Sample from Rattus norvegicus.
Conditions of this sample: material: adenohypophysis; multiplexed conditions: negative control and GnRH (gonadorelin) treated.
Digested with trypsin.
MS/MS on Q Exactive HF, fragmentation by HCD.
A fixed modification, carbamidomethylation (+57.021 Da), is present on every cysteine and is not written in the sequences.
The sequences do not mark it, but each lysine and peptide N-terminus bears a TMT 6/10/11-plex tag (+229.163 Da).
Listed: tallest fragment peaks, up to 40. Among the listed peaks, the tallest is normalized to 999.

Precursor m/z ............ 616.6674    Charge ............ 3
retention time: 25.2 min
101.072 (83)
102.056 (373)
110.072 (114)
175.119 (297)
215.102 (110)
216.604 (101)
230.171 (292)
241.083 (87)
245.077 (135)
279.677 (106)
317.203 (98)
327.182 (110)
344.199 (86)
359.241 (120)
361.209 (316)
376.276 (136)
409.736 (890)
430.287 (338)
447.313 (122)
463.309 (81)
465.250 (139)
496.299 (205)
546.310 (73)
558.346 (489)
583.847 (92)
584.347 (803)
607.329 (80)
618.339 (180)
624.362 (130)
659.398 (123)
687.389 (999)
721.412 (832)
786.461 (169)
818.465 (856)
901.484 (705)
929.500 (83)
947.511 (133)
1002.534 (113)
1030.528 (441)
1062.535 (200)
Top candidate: SLQEVDEPPQHALR (high)
PTMs: only the fixed ones; Chemical formula: C77[13C]4H131N22[15N]O26; Intensity explained: 82%; Precursor neutral mass: 1846.980 Da; Cleavage: one end was not made by the enzyme; Stretches of unproven order: A12-L13
Fragment annotation: 687.389 = b4, 409.736 = y7^2+, 818.465 = y7, 721.412 = y6, 901.484 = b6, 558.346 = b3, 1030.528 = b7, 102.056 = imm. E, 430.287 = b2, 361.209 = y6^2+, 175.119 = y1, 230.171 = whole tag, 496.299 = y4, 1062.535 = y9, 786.461 = b5, 465.250 = y8-H2O^2+, 245.077 = internal DE, 947.511 = y8, 624.362 = y5, 659.398 = a4, 359.241 = y3, 110.072 = imm. H, 1002.534 = a7, 215.102 = internal VD, 317.203 = b1, 101.072 = imm. Q, 929.500 = y8-H2O, 607.329 = y5-NH3